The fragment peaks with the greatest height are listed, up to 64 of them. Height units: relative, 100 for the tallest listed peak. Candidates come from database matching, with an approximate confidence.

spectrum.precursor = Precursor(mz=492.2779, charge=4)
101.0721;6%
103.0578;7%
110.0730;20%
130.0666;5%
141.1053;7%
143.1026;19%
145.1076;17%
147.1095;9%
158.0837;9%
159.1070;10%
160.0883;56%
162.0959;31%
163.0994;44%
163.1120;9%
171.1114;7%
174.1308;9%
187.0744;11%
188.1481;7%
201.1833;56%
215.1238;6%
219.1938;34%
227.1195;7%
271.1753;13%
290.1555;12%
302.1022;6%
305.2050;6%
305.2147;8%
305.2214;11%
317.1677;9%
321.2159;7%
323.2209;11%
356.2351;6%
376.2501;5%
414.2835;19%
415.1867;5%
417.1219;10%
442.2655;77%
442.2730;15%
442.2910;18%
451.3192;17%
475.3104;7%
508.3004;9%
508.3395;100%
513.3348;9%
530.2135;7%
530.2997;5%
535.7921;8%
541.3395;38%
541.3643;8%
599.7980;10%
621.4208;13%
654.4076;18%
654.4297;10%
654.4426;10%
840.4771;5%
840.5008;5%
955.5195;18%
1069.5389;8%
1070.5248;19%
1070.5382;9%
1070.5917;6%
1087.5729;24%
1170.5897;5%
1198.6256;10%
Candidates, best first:
1. (+304.21)-HVIGEDDQFIGK(+304.21): 0.99
Modified residues: an iTRAQ 8-plex tag on the N-terminus and an iTRAQ 8-plex tag on K12
Formula: C74[13C]14H140N22[15N]2O26
Theoretical neutral mass: 1965.0781 Da
Mass error: +2.2 ppm
Share of listed intensity explained: 31%
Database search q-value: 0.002
Fragment matches:
101.0721;6% <imm. Q>
103.0578;7% <n/a>
110.0730;20% <imm. H>
130.0666;5% <n/a>
141.1053;7% <n/a>
143.1026;19% <n/a>
145.1076;17% <n/a>
147.1095;9% <n/a>
158.0837;9% <n/a>
159.1070;10% <n/a>
160.0883;56% <n/a>
162.0959;31% <n/a>
163.0994;44% <n/a>
163.1120;9% <n/a>
171.1114;7% <n/a>
174.1308;9% <n/a>
187.0744;11% <n/a>
188.1481;7% <n/a>
201.1833;56% <n/a>
215.1238;6% <n/a>
219.1938;34% <n/a>
227.1195;7% <n/a>
271.1753;13% <b2 2+>
290.1555;12% <n/a>
302.1022;6% <n/a>
305.2050;6% <n/a>
305.2147;8% <whole tag>
305.2214;11% <n/a>
317.1677;9% <n/a>
321.2159;7% <n/a>
323.2209;11% <n/a>
356.2351;6% <n/a>
376.2501;5% <n/a>
414.2835;19% <a1>
415.1867;5% <n/a>
417.1219;10% <int GEDD>
442.2655;77% <n/a>
442.2730;15% <b1>
442.2910;18% <n/a>
451.3192;17% <y1>
475.3104;7% <n/a>
508.3004;9% <n/a>
508.3395;100% <y2>
513.3348;9% <n/a>
530.2135;7% <n/a>
530.2997;5% <n/a>
535.7921;8% <n/a>
541.3395;38% <b2>
541.3643;8% <n/a>
599.7980;10% <b8 2+>
621.4208;13% <y3>
654.4076;18% <n/a>
654.4297;10% <b3>
654.4426;10% <n/a>
840.4771;5% <b5>
840.5008;5% <n/a>
955.5195;18% <b6>
1069.5389;8% <n/a>
1070.5248;19% <n/a>
1070.5382;9% <b7>
1070.5917;6% <n/a>
1087.5729;24% <n/a>
1170.5897;5% <n/a>
1198.6256;10% <n/a>

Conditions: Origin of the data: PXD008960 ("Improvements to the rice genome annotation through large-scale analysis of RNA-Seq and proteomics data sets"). The sample analysed here came from Oryza sativa. Enzyme used for proteolysis: trypsin.